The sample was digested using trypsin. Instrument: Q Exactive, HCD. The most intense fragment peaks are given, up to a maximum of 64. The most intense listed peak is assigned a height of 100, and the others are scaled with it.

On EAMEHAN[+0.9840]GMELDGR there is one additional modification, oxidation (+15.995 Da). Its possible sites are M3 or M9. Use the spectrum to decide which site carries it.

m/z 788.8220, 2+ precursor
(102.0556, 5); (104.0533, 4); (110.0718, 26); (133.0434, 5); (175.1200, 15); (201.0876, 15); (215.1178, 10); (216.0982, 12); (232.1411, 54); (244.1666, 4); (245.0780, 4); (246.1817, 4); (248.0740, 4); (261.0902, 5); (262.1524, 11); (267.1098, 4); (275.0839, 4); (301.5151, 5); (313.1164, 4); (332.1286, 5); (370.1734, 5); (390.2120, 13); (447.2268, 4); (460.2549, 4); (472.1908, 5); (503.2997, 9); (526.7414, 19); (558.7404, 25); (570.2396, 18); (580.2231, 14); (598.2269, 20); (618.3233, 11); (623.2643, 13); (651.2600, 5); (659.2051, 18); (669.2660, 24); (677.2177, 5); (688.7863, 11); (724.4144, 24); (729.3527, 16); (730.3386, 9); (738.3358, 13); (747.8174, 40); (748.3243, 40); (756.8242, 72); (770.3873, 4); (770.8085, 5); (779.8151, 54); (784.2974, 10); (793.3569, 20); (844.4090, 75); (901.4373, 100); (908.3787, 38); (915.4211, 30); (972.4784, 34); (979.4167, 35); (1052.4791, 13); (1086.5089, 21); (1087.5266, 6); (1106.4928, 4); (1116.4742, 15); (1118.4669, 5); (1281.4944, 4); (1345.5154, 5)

The site that agrees with y10(2+) at 558.7404, y8 at 908.3787 and y9 at 979.4167 is M9 and not M3. The modification sits at M9, so the peptide is EAMEHAN[+0.9840]GM[+15.9949]ELDGR.

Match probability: 0.99
Annotated peaks: 102.0556 a1, 104.0533 imm M, 110.0718 imm H, 175.1200 y1, 201.0876 b2, 215.1178 y2-NH3, 232.1411 y2, 332.1286 b3, 460.2549 y4, 526.7414 y10-CH4SO(2+), 558.7404 y10(2+), 570.2396 a5, 580.2231 b5-H2O, 598.2269 b5, 623.2643 y11(2+), 651.2600 b6-H2O, 669.2660 b6, 688.7863 y12(2+), 729.3527 y7-CH4SO, 756.8242 p-CH4SO(2+), 779.8151 p-H2O(2+), 784.2974 b7, 793.3569 y7, 908.3787 y8, 915.4211 y9-CH4SO, 979.4167 y9, 1052.4791 y10-CH4SO, 1116.4742 y10, 1345.5154 b12